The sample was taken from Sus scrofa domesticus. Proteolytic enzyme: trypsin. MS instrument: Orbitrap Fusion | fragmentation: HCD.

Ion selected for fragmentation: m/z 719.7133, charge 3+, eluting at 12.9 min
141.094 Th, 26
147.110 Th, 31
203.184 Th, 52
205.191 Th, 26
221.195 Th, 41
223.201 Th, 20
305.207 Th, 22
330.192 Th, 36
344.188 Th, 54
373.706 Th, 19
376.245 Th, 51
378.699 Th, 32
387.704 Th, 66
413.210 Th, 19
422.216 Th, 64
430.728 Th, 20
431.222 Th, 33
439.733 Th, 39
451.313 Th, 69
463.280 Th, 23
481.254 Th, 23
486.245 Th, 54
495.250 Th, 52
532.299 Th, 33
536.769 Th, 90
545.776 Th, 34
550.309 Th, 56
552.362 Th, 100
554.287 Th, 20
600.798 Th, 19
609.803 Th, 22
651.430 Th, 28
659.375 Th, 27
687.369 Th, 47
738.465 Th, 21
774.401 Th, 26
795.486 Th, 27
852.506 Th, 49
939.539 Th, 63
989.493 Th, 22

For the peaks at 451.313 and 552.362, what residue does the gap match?
A residue mass of 101.048, that of threonine (T), matches the observed gap of 101.049.

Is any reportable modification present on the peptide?
Yes, it bears an iTRAQ 8-plex tag on the N-terminus and an iTRAQ 8-plex tag on K16.

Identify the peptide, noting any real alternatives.
[iTRAQ8plex]-ASSHSSQTQSGGSVTK[iTRAQ8plex]
Confidence: high

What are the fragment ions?
* 451.313 = y1
* 552.362 = y2
* 651.430 = y3
* 738.465 = y4
* 795.486 = y5
* 852.506 = y6
* 939.539 = y7
* 376.245 = b1
* 463.280 = b2
* 550.309 = b3
* 687.369 = b4
* 344.188 = b4++
* 774.401 = b5
* 387.704 = b5++
* 431.222 = b6++
* 989.493 = b7
* 495.250 = b7++
* 545.776 = b8++
* 609.803 = b9++
* 532.299 = b3-H2O
* 378.699 = b5-H2O++
* 422.216 = b6-H2O++
* 486.245 = b7-H2O++
* 536.769 = b8-H2O++
* 600.798 = b9-H2O++
* 659.375 = a4

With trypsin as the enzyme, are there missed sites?
Zero missed sites.

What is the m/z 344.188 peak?
The peak at m/z 344.188 comes from b4++, that is, the first 4 residues (ASSH), charge 2+.

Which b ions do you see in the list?
b1, b2, b3, b4, b5, b6, b7, b8 and b9.